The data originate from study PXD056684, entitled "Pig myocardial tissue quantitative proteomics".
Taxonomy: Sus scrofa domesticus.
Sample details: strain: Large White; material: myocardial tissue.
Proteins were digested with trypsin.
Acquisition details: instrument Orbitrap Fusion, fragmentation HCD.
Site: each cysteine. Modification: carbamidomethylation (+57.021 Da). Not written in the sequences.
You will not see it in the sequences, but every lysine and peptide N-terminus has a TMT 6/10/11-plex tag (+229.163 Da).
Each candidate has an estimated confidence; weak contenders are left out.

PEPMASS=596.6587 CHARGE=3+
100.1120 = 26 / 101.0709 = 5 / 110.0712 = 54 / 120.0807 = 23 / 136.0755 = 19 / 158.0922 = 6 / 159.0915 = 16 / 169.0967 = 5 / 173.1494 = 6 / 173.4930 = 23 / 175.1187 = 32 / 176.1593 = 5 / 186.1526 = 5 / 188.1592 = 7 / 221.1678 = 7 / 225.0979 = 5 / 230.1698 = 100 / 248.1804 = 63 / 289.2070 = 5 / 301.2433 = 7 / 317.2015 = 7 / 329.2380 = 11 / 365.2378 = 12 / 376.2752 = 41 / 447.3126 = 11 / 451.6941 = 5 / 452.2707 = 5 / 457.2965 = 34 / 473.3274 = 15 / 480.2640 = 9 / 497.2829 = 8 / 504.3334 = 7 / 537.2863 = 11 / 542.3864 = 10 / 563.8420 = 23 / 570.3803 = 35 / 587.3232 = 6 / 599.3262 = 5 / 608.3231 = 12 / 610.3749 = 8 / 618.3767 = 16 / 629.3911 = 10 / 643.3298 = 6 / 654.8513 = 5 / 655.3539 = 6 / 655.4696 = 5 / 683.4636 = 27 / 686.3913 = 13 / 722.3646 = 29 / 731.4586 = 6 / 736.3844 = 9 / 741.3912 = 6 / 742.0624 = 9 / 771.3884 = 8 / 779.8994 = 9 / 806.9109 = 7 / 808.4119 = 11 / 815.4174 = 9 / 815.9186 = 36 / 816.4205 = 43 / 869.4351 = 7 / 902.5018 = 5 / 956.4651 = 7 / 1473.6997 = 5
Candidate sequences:
1) SYGANFSWNKR: 0.99
PTMs: only the fixed ones; Theoretical neutral mass: 1786.9520 Da; Precursor error: +1.2 ppm; Intensity explained: 33%; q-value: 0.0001; Observed mass: 1786.954 Da; Order not shown by the fragments: W8-K10
Fragment annotation:
- 120.0807: Imm-F
- 136.0755: Imm-Y
- 158.0922: y1-NH3
- 159.0915: Imm-W
- 175.1187: y1
- 230.1698: cleaved tag
- 289.2070: a1
- 317.2015: b1
- 452.2707: a2
- 480.2640: b2
- 537.2863: b3
- 608.3231: b4
- 629.3911: y3-NH3
- 654.8513: y9²⁺
- 655.3539: y9²⁺+i
- 722.3646: b5
- 736.3844: y10²⁺
- 869.4351: b6
- 902.5018: y5-NH3
- 956.4651: b7